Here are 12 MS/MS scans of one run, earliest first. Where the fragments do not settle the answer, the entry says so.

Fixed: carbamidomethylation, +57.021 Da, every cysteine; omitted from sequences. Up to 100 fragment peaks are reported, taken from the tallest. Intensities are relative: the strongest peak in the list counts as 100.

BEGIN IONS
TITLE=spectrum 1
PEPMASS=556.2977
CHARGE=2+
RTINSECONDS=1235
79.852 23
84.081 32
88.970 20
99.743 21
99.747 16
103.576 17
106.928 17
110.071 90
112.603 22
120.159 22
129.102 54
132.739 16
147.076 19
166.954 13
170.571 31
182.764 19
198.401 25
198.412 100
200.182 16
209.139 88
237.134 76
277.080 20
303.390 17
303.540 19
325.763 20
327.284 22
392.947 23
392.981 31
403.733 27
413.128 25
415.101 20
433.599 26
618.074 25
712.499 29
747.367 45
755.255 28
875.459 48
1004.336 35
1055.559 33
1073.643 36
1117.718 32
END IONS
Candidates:
1. HVKPENPYK (90%)
PTMs: none; Monoisotopic mass: 1110.5822 Da; Backbone bonds with an ion: 2 of 8
Labelled peaks: 110.07 is immonium H, 209.14 is a2, 237.13 is b2, 129.10 is y1-H2O, 875.46 is y7, 747.37 is y6, 84.08 is immonium K-NH3

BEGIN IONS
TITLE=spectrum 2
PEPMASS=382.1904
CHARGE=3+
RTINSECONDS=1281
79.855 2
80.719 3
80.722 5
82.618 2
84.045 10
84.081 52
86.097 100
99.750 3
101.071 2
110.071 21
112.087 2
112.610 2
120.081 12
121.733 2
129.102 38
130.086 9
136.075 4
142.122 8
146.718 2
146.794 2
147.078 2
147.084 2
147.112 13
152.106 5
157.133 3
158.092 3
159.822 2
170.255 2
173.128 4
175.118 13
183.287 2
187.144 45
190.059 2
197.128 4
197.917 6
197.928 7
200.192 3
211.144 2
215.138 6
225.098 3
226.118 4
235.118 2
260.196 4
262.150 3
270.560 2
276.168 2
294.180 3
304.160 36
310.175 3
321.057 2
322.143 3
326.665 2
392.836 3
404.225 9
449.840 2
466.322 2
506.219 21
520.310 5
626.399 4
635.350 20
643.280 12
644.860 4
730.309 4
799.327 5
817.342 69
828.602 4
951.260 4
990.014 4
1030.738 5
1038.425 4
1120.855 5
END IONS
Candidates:
1. LTISSHSDER (99%)
PTMs: none; Monoisotopic mass: 1143.5520 Da; Backbone bonds with an ion: 7 of 9
Labelled peaks: 86.10 is immonium L/I, 817.34 is y7, 187.14 is a2, 304.16 is y2, 110.07 is immonium H, 506.22 is y4, 175.12 is y1, 643.28 is y5, 84.05 is immonium E-H2O, 215.14 is b2, 799.33 is y7-H2O, 730.31 is y6, 197.13 is b2-H2O, 225.10 is internal SH, 158.09 is y1-NH3, 322.14 is y5++, 112.09 is immonium R-NH3

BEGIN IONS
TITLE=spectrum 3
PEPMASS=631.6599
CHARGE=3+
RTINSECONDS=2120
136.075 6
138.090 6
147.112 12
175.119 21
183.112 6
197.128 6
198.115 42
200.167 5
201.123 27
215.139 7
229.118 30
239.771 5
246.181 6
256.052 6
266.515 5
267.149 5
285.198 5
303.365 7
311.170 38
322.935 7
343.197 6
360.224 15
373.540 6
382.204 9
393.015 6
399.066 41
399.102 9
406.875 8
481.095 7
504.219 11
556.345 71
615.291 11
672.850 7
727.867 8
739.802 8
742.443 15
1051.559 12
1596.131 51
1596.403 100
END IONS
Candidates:
1. IDLENEKGHDSVPVNVK (90%)
PTMs: none; Monoisotopic mass: 1891.9640 Da; Backbone bonds with an ion: 7 of 16
Labelled peaks: 556.35 is y5, 311.17 is internal PVN, 229.12 is b2, 201.12 is a2, 742.44 is y7, 360.22 is y3, 147.11 is y1, 1051.56 is y10, 246.18 is y2, 343.20 is y3-NH3

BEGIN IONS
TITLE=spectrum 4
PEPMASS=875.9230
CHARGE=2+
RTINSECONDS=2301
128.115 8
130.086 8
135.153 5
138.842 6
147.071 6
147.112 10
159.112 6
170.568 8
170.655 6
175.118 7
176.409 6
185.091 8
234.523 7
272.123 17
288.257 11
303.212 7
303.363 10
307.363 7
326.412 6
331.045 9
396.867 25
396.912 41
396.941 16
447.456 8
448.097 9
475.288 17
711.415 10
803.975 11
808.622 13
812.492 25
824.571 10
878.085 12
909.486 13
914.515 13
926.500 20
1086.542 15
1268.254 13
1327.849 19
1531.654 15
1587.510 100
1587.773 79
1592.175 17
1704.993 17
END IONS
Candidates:
1. TTSVEFCGGTHVLNTK (90%)
PTMs: only the fixed ones; Monoisotopic mass: 1749.8356 Da; Backbone bonds with an ion: 5 of 15
Labelled peaks: 926.50 is y9, 475.29 is y4, 272.12 is b3-H2O, 1086.54 is y10, 909.49 is y9-NH3, 711.42 is y6, 147.11 is y1, 185.09 is b2-H2O, 130.09 is y1-NH3

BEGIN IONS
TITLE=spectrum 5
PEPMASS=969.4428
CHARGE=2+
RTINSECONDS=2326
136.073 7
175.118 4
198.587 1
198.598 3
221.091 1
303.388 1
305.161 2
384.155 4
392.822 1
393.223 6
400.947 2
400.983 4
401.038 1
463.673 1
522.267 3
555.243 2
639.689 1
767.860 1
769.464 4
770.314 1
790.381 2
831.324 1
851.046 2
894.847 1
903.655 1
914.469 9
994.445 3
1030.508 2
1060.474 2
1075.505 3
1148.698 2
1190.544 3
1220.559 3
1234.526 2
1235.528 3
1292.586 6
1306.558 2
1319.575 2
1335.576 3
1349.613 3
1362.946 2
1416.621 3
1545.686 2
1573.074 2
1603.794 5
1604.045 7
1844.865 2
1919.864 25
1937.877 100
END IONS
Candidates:
1. ETENVQSRDEVEEAFR (90%)
PTMs: none; Monoisotopic mass: 1936.8763 Da; Backbone bonds with an ion: 4 of 15
Labelled peaks: 1937.88 is precursor, 393.22 is y3, 175.12 is y1, 994.45 is y8, 1220.56 is y10-NH3, 1416.62 is b12, 522.27 is y4, 305.16 is y2-NH3, 555.24 is b5-H2O

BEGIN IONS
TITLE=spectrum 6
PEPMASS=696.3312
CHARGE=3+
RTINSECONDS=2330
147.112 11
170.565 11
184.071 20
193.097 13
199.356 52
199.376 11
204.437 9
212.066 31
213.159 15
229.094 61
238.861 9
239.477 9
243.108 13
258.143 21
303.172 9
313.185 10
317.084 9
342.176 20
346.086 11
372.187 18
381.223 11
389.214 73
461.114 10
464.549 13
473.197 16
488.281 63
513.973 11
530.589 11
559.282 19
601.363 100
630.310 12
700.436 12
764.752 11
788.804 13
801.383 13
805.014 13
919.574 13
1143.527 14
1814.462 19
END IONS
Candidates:
1. NNIDNKDIDDDDVIVNQK (90%)
PTMs: none; Monoisotopic mass: 2085.9815 Da; Backbone bonds with an ion: 7 of 17
Labelled peaks: 601.36 is y5, 389.21 is y3, 488.28 is y4, 229.09 is b2, 212.07 is b2-NH3, 258.14 is y2-NH3, 342.18 is b3, 372.19 is y3-NH3, 473.20 is internal DNKD, 213.16 is internal VI, 243.11 is internal NQ, 700.44 is y6, 346.09 is internal DDD, 147.11 is y1, 461.11 is internal DDDD

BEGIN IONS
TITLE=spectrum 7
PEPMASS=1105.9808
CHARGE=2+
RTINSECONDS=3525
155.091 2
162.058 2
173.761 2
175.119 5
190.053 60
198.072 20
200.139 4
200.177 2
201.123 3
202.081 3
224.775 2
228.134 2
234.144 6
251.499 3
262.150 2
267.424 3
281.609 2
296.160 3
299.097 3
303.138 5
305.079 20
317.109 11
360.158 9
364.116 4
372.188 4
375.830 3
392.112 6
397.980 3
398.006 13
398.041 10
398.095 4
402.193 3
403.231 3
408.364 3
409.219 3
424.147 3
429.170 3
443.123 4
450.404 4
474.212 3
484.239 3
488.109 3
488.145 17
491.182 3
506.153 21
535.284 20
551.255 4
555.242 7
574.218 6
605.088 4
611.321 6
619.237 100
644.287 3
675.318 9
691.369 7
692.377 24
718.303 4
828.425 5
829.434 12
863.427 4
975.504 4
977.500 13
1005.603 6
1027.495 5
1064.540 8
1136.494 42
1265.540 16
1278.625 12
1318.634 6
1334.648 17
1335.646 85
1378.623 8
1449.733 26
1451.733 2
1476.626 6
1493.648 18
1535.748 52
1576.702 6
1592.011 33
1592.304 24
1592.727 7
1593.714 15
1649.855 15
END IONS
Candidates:
1. [Acetyl]-M[Oxidation]DSNIVDLEGTNECNNISK (99%)
PTMs: acetylation on the N-terminus and oxidation on M1; Monoisotopic mass: 2209.9467 Da; Backbone bonds with an ion: 10 of 18
Labelled peaks: 619.24 is b5, 190.05 is b1, 1136.49 is y10, 506.15 is b4, 305.08 is b2, 1493.65 is y13, 488.15 is b4-H2O, 1265.54 is y11, 317.11 is internal DSN, 1378.62 is y12, 1592.73 is y14, 555.24 is b5-CH4SO, 234.14 is y2, 392.11 is b3, 364.12 is a3, 718.30 is b6, 299.10 is internal DSN-H2O, 162.06 is a1

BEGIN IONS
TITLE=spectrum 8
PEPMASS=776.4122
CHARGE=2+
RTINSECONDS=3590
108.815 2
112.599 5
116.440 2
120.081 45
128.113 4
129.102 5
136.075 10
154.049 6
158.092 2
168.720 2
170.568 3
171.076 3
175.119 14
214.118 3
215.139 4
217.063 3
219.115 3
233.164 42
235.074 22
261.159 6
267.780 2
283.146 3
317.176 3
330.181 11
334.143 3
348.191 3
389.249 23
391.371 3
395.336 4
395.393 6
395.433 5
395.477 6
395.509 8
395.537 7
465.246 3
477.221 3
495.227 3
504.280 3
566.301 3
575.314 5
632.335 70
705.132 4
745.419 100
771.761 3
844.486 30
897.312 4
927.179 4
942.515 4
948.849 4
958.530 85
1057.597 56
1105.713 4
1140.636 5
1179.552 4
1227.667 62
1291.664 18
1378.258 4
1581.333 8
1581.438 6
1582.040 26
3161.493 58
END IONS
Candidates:
1. FISM[Oxidation]VNVLGADTLR (99%)
PTMs: oxidation on M4; Monoisotopic mass: 1550.8127 Da; Backbone bonds with an ion: 11 of 13
Labelled peaks: 745.42 is y7, 958.53 is y9, 632.34 is y6, 1227.67 is y12-CH4SO, 1057.60 is y10, 120.08 is immonium F, 233.16 is a2, 844.49 is y8, 389.25 is y3, 235.07 is internal SM[Oxidation], 1291.66 is y12, 175.12 is y1, 330.18 is b3-H2O, 261.16 is b2, 575.31 is y5, 1140.64 is y11-CH4SO, 215.14 is internal TL, 217.06 is internal SM[Oxidation]-H2O, 504.28 is y4, 348.19 is b3, 334.14 is internal SM[Oxidation]V, 495.23 is b4, 214.12 is internal VN, 158.09 is y1-NH3

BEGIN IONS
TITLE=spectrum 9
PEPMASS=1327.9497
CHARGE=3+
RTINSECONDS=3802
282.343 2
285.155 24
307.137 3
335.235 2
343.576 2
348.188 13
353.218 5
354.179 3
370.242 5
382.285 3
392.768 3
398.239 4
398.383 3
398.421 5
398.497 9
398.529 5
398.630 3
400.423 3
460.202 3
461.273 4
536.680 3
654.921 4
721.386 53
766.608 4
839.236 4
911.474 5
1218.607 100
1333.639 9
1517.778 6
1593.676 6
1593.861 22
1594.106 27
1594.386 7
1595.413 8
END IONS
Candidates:
1. VQGISDDGLFTTTEGSDTELTCHAIDPNTGQPYISNK (60%)
Labelled peaks: 1218.61 is y11, 721.39 is y6, 285.16 is b3, 348.19 is y3, 1333.64 is y12, 1517.78 is y14, 370.24 is a4, 398.24 is b4, 461.27 is y4

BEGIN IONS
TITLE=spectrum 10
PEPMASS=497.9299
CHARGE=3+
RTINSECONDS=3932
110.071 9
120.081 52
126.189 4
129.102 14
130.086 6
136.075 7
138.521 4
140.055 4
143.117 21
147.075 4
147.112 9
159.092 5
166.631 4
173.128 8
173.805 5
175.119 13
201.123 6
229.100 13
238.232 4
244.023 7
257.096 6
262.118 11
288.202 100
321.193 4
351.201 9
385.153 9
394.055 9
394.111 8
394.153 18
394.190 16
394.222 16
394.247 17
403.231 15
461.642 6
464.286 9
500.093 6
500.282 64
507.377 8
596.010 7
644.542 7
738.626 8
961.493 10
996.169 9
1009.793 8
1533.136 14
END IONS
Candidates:
1. GLFNVSSSSLPDLR (90%)
PTMs: none; Monoisotopic mass: 1490.7729 Da; Backbone bonds with an ion: 6 of 13
Labelled peaks: 288.20 is y2, 500.28 is y4, 120.08 is immonium F, 143.12 is a2, 394.22 is y7++, 403.23 is y3, 175.12 is y1, 262.12 is internal FN, 961.49 is y9, 173.13 is internal SL-CO, 201.12 is internal SL

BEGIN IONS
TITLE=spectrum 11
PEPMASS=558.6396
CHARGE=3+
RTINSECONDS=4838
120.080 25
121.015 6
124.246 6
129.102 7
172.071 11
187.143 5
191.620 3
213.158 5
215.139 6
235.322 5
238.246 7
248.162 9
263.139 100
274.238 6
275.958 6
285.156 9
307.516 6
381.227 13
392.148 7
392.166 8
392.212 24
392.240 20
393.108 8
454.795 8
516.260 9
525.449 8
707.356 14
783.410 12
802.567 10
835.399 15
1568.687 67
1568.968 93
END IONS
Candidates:
1. GNLLTNLLQTAASETK (90%)
PTMs: none; Monoisotopic mass: 1672.8996 Da; Backbone bonds with an ion: 4 of 15
Labelled peaks: 707.36 is y7, 172.07 is b2, 248.16 is y2, 285.16 is b3, 129.10 is y1-H2O

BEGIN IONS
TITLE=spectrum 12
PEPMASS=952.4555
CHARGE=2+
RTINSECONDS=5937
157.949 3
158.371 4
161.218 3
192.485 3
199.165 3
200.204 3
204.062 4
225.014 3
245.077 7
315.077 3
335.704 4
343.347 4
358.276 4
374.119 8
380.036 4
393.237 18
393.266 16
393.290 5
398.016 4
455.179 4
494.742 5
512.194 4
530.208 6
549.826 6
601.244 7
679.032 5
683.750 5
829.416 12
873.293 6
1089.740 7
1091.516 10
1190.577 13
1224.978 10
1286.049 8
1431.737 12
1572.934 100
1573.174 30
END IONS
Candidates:
1. [Acetyl]-SDEVGALVFDFGSYSLR (99%)
PTMs: acetylation on the N-terminus; Monoisotopic mass: 1902.9000 Da; Backbone bonds with an ion: 8 of 16
Labelled peaks: 1190.58 is y10, 1431.74 is y13, 829.42 is y7, 1091.52 is y9, 374.12 is b3, 245.08 is b2, 601.24 is b6, 530.21 is b5, 512.19 is b5-H2O, 455.18 is b4-H2O

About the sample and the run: The sample was sourced from Schistosoma mansoni. Reanalysis of shotgun proteomics data from dissected esophageal fragments of adult Schistosoma mansoni worms, aimed at characterising esophageal gland proteins (such as MEG proteins) as potential vaccine antigens. The original design compared esophageal fragments with the posterior male body as a reference proteome. The sample: material: esophageal fragment of adult worm; time: adult, 45 days after mouse infection. Proteins were subjected to digestion with trypsin. Acquisition instrument: Q Exactive HF.